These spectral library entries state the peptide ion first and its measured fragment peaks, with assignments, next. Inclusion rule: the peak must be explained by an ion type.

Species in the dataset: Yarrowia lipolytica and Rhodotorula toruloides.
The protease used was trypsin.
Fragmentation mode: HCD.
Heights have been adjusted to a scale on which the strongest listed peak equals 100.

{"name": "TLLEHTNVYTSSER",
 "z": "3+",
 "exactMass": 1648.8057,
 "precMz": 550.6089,
 "mass_to_charge": [187.144,579.274,718.344,742.337,136.075,908.485,478.225,709.339,597.282,215.139,1056.494,809.416,588.277,110.071],
 "I": [100.00,70.12,63.19,54.41,52.19,37.79,36.59,32.58,31.45,25.80,24.22,20.06,19.19,17.92],
 "annotation": ["a2","y5","y12(2+)","y6","immonium Y","b8","y4","y12-H2O(2+)","y10(2+)","b2","y9","b7","y10-H2O(2+)","immonium H"]}
Certainty: high

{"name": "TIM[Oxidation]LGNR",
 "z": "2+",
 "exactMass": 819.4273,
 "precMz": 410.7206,
 "mass_to_charge": [187.143,606.303,542.305,459.267,346.182,215.138,175.118,197.127,378.722,360.195,362.175,328.195],
 "I": [100.00,61.62,46.53,26.37,14.04,12.85,12.42,11.35,7.73,6.99,4.72,4.40],
 "annotation": ["a2","y5","y5-CH4SO","y4","y3","b2","y1","b2-H2O","prec-CH4SO(2+)","y6(2+)","b3","y6-CH4SO(2+)"]}
Certainty: fairly high

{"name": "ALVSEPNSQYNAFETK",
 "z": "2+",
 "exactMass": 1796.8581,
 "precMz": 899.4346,
 "mass_to_charge": [1298.597,649.804,1514.669,185.128,157.133,284.197,872.413,1427.638,1087.502,482.261,709.351,1281.573,1201.545,353.218,524.271,248.160,371.229,500.271,641.292,595.309,377.203,1000.471,1280.585,1613.737,187.107,212.103,472.277,359.193,640.799,807.372,217.082],
 "I": [100.00,35.16,21.36,20.79,12.24,11.04,9.72,8.22,8.04,7.49,6.63,6.50,5.58,5.46,5.42,5.22,4.36,4.24,4.10,3.96,3.91,3.90,3.28,3.18,2.84,2.59,2.46,2.44,2.42,2.37,2.31],
 "annotation": ["y11","y11(2+)","y13","b2","a2","b3","y7","y12","y9","b5-H2O","y6","y11-NH3","y10","b4-H2O","y4","y2","b4","b5","y11-NH3(2+)","y5","y3","y8","y11-H2O","y14","internal VS","internal PN","a5","y3-H2O","y11-H2O(2+)","y14(2+)","internal SE"]}
Certainty: high

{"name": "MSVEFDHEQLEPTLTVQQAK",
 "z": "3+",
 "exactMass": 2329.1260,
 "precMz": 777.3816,
 "mass_to_charge": [985.566,493.788,493.287,674.383,1345.570,787.468,1217.529,1103.447,888.517,300.137,219.079,573.333,1216.529,474.266,191.084,171.112,199.107,181.096,976.386,346.208,975.391,1114.602,967.549],
 "I": [100.00,65.38,58.45,44.09,34.62,28.54,26.61,25.51,23.47,20.61,19.63,18.75,18.30,15.93,15.56,14.22,13.44,13.29,10.55,9.29,8.75,8.47,8.36],
 "annotation": ["y9","y9(2+)+i","y9(2+)","y6","b11","y7","b10+i","b9","y8","b3-H2O","b2","y5","b10","y4","a2","internal PT-CO","internal PT","internal PT-H2O","b8+i","y3","b8","y10","y9-H2O"]}
Certainty: high

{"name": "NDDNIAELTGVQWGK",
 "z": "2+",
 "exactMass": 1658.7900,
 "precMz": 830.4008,
 "mass_to_charge": [1088.572,1017.536,459.145,775.409,888.491,572.231,674.362,518.272,390.212,230.075,345.104,1201.657,555.202,204.133,544.234,501.244,755.286,1315.696,442.120,500.260,772.308,969.410,147.111,431.150,328.078],
 "I": [100.00,37.74,33.01,32.25,27.22,25.15,21.44,19.01,18.48,14.17,12.76,12.10,11.05,10.32,8.56,7.48,7.18,6.27,5.33,5.26,4.93,3.68,3.60,3.39,3.37],
 "annotation": ["y10","y9","b4","y7","y8","b5","y6","y4","y3","b2","b3","y11","b5-NH3","y2","a5","y4-NH3","b7-NH3","y12","b4-NH3","y9-H2O(2+)","b7","b9-NH3","y1","a4","b3-NH3"]}
Certainty: high